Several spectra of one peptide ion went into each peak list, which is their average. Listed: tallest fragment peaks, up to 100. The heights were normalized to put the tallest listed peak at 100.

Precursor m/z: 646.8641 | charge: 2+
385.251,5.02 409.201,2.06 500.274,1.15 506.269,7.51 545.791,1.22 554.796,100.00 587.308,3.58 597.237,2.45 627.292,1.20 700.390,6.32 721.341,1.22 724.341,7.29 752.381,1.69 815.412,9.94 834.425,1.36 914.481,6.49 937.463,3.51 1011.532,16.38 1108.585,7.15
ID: ALPPVDLSDLPR
P(correct): 99%
Formula: C58H97N15O18
Calculated mass: 1291.7136 Da
Bond coverage: 8 of 11
Assignments:
mz,ion
385.251,y3
409.201,internal-PPVD
500.274,y4
506.269,y9^2+
545.791,y10-18^2+
554.796,y10^2+
587.308,y5
627.292,internal-PVDLSD
700.390,y6
815.412,y7
914.481,y8
1011.532,y9
1108.585,y10

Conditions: Sample species: Zea mays. Fragmentation method: CID.